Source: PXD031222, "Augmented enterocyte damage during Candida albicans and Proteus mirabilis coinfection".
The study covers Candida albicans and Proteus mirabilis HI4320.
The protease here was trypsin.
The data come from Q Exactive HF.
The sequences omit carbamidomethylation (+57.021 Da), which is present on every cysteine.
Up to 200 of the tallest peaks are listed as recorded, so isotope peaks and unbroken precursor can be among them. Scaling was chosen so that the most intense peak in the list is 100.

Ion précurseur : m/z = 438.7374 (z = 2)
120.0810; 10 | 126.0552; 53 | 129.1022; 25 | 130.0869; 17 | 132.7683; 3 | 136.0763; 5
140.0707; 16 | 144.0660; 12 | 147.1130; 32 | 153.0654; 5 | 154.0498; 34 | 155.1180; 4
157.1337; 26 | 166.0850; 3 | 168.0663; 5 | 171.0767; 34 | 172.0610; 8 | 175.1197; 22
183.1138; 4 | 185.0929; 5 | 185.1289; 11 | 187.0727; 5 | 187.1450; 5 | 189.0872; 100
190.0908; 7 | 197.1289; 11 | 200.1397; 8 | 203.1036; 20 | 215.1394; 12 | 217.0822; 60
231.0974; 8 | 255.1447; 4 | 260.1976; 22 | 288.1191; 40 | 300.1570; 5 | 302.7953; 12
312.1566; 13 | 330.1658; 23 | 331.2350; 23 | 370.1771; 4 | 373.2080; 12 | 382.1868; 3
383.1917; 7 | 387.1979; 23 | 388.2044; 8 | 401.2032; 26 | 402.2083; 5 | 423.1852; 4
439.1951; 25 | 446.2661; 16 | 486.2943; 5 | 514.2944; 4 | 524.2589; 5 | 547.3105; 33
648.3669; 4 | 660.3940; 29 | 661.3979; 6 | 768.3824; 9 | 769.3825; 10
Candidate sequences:
  SELTDALK | 0.99
Error: +0.3 ppm
Intensity explained: 58%
From protein: Inositol-1-monophosphatase (suhB, B4EZV1)
Stretches of unproven order: S1-E2
Peak annotations:
147.1130	y1
260.1976	y2
331.2350	y3
446.2661	y4
547.3105	y5
660.3940	y6
217.0822	b2
330.1658	b3
129.1022	y1-H2O
130.0869	y1-NH3
312.1566	b3-H2O
189.0872	a2
157.1337	int(AL-CO)
185.1289	int(AL)
187.0727	int(DA)
187.1450	int(LT-CO)
197.1289	int(LT-H2O)
215.1394	int(LT)
288.1191	int(TDA)
300.1570	int(DAL)
401.2032	int(LTDA)
190.0908	a2 isotope
402.2083	int(LTDA) isotope
661.3979	y6 isotope